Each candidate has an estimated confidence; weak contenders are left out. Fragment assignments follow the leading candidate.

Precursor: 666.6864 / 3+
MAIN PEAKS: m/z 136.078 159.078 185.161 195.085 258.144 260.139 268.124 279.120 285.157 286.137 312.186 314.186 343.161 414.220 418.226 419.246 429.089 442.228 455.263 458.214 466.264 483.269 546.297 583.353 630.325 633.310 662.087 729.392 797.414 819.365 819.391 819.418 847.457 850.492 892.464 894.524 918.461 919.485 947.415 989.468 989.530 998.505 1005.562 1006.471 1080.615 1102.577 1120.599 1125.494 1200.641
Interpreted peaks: 546.297 [y5] | 633.310 [y6] | 819.391 [y8] | 918.461 [y9] | 1102.577 [y11] | 286.137 [b3] | 343.161 [b4] | 442.228 [b5] | 797.414 [b9] | 1080.615 [b12] | 268.124 [b3-H2O] | 159.078 [a2] | 258.144 [a3] | 285.157 [internal GIN]
Best hit: DAVGVAGINVLAVGESEAAQK
Estimated probability: 0.90
Formula: C85H144N24O31
Monoisotopic mass: 1997.0429 Da
Mass error: -2.8 ppm
Bonds covered: 9 of 20
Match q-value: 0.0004
Protein's organism: Fasciola hepatica
Neutral mass: 1997.037 Da

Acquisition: The sample was sourced from Fasciola hepatica. Recorded for this sample: material: extracellular vesicles from excretory-secretory products; time: adult stage, 5 h culture; extract: gravity flow dialysis isolation. The sample was digested using trypsin.